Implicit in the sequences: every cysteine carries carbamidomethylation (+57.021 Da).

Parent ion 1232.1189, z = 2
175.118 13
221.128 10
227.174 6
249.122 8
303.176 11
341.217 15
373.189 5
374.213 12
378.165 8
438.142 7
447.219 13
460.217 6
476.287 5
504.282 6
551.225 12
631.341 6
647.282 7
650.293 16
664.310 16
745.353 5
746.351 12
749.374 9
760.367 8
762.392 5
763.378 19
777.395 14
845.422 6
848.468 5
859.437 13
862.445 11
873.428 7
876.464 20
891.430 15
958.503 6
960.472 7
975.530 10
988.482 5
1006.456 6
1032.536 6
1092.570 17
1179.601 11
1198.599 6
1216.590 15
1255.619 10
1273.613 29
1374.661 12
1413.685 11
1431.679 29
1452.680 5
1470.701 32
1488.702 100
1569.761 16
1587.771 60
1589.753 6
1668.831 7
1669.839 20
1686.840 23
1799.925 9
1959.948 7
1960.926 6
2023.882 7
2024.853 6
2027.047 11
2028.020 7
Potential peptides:
  LINYCLVVGGTGPLDEW[Dioxidation]GIAGAR [85%]
  anything else [15%]
Elemental formula: C109H171N29O34S | Error: -1.3 ppm | Bond coverage: 17 of 22 | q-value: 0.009 | Measured neutral mass: 2462.223 Da | Stretches of unproven order: P13-L14, W17-I19, G21-A22
Matched peaks: {"175.118": "y1", "227.174": "b2", "303.176": "y3", "341.217": "b3", "373.189": "internal CLV", "374.213": "y4", "438.142": "internal NYC", "460.217": "internal W[Dioxidation]GIA", "476.287": "a4", "504.282": "b4", "551.225": "internal INYC", "647.282": "b5-NH3", "664.310": "b5", "745.353": "y7-NH3", "760.367": "b6-NH3", "762.392": "y7", "777.395": "b6", "848.468": "a7", "859.437": "b7-NH3", "876.464": "b7", "891.430": "y8", "958.503": "b8-NH3", "975.530": "b8", "1006.456": "y9", "1216.590": "y11", "1273.613": "y12", "1374.661": "y13", "1431.679": "y14", "1470.701": "y15-H2O", "1488.702": "y15", "1569.761": "y16-H2O", "1587.771": "y16", "1668.831": "y17-H2O", "1686.840": "y17", "1799.925": "y18", "1959.948": "y19"}

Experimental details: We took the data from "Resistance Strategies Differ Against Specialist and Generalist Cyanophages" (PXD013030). Experimental condition: organism: Synechococcus; treatment: cyanophage infection. The peptides result from digestion with trypsin. The measurements used Q Exactive as the mass spectrometer and HCD for fragmentation.